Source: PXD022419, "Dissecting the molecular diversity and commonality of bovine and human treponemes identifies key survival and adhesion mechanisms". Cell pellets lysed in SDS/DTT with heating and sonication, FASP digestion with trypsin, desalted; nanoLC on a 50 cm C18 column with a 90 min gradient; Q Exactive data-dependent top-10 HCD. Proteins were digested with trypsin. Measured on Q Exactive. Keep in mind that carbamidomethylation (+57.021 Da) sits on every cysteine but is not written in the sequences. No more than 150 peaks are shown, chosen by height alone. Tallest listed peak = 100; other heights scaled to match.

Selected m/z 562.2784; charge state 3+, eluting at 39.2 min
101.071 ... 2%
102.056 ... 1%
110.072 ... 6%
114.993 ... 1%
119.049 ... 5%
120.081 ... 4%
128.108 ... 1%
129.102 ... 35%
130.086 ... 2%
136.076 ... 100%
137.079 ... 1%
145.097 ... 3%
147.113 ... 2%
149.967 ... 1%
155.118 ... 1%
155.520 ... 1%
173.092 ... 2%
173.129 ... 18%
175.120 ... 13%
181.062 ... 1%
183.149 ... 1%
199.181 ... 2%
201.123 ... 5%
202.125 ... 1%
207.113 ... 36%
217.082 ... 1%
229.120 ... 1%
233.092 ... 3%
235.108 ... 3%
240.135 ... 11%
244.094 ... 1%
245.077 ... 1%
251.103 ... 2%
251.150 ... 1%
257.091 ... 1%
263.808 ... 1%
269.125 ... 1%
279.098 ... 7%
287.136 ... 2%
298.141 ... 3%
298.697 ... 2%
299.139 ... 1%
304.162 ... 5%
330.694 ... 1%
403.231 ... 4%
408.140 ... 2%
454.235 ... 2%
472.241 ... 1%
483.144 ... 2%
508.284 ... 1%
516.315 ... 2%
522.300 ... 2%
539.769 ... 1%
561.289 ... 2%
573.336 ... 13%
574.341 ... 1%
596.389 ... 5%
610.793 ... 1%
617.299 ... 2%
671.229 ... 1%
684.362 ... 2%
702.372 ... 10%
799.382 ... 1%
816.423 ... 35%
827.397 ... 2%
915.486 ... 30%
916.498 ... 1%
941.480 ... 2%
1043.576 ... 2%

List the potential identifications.
AYYDEKVNEGLVER [0.99]

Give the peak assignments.
* 102.06 = immonium E
* 136.08 = immonium Y
* 137.08 = immonium Y iso1
* 175.12 = y1
* 201.12 = int. VE-CO
* 202.13 = int. VE-CO iso1
* 207.11 = a2
* 217.08 = int. DE-CO
* 229.12 = int. VE
* 235.11 = b2
* 244.09 = int. NE
* 245.08 = int. DE
* 251.10 = int. YD-CO
* 279.10 = int. YD
* 287.14 = y2-NH3
* 304.16 = y2
* 403.23 = y3
* 408.14 = int. YDE
* 472.24 = int. DEKV
* 516.32 = y4
* 522.30 = y9^2
* 573.34 = y5
* 574.34 = y5 iso1
* 684.36 = y6-H2O
* 702.37 = y6
* 816.42 = y7
* 915.49 = y8
* 1043.58 = y9